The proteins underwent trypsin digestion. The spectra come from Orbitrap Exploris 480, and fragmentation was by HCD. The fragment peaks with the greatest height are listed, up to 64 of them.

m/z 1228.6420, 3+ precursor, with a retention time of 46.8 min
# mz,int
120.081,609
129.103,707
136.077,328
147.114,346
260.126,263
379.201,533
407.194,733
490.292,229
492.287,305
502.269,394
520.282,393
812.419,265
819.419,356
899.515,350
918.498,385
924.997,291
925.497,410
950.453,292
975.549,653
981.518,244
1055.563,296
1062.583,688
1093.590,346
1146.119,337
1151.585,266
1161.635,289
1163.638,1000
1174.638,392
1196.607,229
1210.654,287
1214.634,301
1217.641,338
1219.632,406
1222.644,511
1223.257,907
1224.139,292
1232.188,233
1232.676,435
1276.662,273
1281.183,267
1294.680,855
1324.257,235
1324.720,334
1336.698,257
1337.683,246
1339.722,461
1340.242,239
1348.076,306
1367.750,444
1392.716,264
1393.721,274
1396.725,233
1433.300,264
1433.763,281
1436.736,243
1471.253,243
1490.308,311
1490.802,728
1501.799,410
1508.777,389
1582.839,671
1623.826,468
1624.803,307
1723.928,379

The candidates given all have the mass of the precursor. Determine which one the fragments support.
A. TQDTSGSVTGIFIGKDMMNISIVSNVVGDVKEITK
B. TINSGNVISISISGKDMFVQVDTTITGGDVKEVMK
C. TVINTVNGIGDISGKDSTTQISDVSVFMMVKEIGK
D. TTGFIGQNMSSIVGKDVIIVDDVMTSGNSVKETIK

D; TTGFIGQNMSSIVGKDVIIVDDVMTSGNSVKETIK. Per candidate, the matched b and y ions number 2 for A, 1 for B, 2 for C and 19 for D.

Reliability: 0.99
Explained peaks: 120.081 = imm(F) | 129.103 = y1-H2O | 147.114 = y1 | 260.126 = b3 | 379.201 = a4 | 407.194 = b4 | 490.292 = y4 | 492.287 = a5 | 502.269 = b5-H2O | 520.282 = b5 | 812.419 = y15++ | 819.419 = b8 | 918.498 = y17++ | 924.997 = b18++ | 925.497 = b18++ isotope | 950.453 = b9 | 975.549 = y9 | 981.518 = b19++ | 1062.583 = y10 | 1146.119 = y21++ | 1163.638 = y11 | 1174.638 = y22++ | 1222.644 = precursor-H2O+++ | 1224.139 = y23++ | 1276.662 = y12-H2O | 1294.680 = y12 | 1367.750 = y26++ | 1393.721 = y13 | 1490.308 = y28++ | 1490.802 = y28++ isotope | 1508.777 = y14 | 1582.839 = y30++ | 1623.826 = y15